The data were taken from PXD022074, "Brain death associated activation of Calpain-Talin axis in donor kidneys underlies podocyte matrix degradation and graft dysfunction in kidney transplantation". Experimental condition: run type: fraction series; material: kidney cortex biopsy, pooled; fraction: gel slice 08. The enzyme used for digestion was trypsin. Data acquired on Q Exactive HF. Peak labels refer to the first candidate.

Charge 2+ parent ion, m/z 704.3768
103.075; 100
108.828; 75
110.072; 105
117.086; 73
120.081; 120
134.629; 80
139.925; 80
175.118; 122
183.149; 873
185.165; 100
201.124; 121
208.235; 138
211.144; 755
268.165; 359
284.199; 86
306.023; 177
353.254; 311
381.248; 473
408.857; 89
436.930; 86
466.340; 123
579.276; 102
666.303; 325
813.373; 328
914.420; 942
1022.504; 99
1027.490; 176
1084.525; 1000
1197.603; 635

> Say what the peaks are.
y9 at 1084.525; y7 at 914.420; a2 at 183.149; b2 at 211.144; y10 at 1197.603; b4 at 381.248; internal PLG at 268.165; y6 at 813.373; y5 at 666.303; a4 at 353.254; y8 at 1027.490; y1 at 175.118; immonium F at 120.081; y4 at 579.276; internal LGL at 284.199

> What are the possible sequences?
LPLGLTFSFPC(+57.02)R
ID confidence: 0.99
Other contenders: none close